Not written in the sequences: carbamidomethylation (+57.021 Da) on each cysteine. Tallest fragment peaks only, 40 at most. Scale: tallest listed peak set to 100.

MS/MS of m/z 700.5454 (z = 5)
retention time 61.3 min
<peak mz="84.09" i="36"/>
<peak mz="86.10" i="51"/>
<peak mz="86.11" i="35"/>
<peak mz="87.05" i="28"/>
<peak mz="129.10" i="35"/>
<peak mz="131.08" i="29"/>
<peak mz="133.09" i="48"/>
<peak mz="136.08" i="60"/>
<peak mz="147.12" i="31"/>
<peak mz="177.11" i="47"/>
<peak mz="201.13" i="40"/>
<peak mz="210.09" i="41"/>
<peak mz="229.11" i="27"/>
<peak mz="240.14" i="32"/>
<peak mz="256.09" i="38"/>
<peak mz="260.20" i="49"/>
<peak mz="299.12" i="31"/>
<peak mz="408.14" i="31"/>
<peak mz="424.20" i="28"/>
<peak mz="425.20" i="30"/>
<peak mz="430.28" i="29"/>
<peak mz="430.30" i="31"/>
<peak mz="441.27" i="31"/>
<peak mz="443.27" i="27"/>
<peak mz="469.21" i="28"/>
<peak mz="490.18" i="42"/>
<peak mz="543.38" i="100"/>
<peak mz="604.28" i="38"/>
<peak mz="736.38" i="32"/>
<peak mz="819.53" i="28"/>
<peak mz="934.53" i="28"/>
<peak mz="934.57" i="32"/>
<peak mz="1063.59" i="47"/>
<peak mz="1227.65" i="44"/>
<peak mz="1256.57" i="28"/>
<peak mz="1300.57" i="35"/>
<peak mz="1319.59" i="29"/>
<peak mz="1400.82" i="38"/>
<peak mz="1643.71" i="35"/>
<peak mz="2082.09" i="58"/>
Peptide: N[Deamidated]GTQDLQHSAQHVEDLGALEKYEDYLLGLLK
Confidence: 45%
Competing matches: none in contention
Neutral mass: 3497.691 Da
Fragment assignments:
<peak mz="84.09" i="36"/> none
<peak mz="86.10" i="51"/> imm(L/I)
<peak mz="86.11" i="35"/> none
<peak mz="87.05" i="28"/> none
<peak mz="129.10" i="35"/> y1-H2O
<peak mz="131.08" i="29"/> none
<peak mz="133.09" i="48"/> none
<peak mz="136.08" i="60"/> none
<peak mz="147.12" i="31"/> none
<peak mz="177.11" i="47"/> none
<peak mz="201.13" i="40"/> none
<peak mz="210.09" i="41"/> none
<peak mz="229.11" i="27"/> none
<peak mz="240.14" i="32"/> none
<peak mz="256.09" i="38"/> b3-H2O
<peak mz="260.20" i="49"/> y2
<peak mz="299.12" i="31"/> none
<peak mz="408.14" i="31"/> none
<peak mz="424.20" i="28"/> none
<peak mz="425.20" i="30"/> none
<peak mz="430.28" i="29"/> none
<peak mz="430.30" i="31"/> y4
<peak mz="441.27" i="31"/> none
<peak mz="443.27" i="27"/> none
<peak mz="469.21" i="28"/> none
<peak mz="490.18" i="42"/> none
<peak mz="543.38" i="100"/> y5
<peak mz="604.28" i="38"/> none
<peak mz="736.38" i="32"/> none
<peak mz="819.53" i="28"/> y7
<peak mz="934.53" i="28"/> none
<peak mz="934.57" i="32"/> y8
<peak mz="1063.59" i="47"/> y9
<peak mz="1227.65" i="44"/> none
<peak mz="1256.57" i="28"/> none
<peak mz="1300.57" i="35"/> b12-H2O
<peak mz="1319.59" i="29"/> none
<peak mz="1400.82" i="38"/> none
<peak mz="1643.71" i="35"/> b15-H2O
<peak mz="2082.09" i="58"/> y18

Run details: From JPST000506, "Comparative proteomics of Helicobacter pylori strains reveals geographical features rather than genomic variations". The sample: organism: Helicobacter pylori. Protein cleavage by trypsin.